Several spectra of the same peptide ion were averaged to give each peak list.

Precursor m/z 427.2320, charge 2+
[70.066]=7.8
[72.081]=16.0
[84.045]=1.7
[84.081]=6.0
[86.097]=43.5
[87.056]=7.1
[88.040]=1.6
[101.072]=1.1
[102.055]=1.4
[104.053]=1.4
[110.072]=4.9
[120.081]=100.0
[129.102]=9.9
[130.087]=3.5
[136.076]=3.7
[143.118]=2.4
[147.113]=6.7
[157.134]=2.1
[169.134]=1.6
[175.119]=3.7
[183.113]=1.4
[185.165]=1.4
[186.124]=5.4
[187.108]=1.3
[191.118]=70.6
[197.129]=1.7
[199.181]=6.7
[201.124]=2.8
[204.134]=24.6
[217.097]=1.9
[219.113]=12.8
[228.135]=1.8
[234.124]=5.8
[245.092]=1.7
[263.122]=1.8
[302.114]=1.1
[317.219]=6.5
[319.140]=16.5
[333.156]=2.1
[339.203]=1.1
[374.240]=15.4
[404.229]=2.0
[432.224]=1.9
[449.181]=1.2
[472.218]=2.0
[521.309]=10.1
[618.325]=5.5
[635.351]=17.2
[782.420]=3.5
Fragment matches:
147.113 → y1 +K
204.134 → y2 +G
317.219 → y3 +I
374.240 → y4 +G
521.309 → y5 +F
635.351 → y6 +N
782.420 → y7 +F
219.113 → b2 +AF
333.156 → b3 +N
129.102 → y1-H2O
130.087 → y1-NH3
186.124 → y2-H2O
187.108 → y2-NH3
618.325 → y6-NH3
191.118 → a2
228.135 → internal GIG
319.140 → internal NFG
432.224 → internal NFGI
84.081 → imm. K-NH3
86.097 → imm. L/I
87.056 → imm. N
120.081 → imm. F
First choice: AFNFGIGK - 99%
Elemental formula: C41H60N10O10
Explained intensity: 82%
Backbone bonds with an ion: 7 of 7
Protein match: Outer membrane usher protein FimD (fimD, P30130)
Protein positions: 422-429
Organism: Escherichia coli

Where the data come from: Derived from Escherichia coli. Fragmentation | HCD.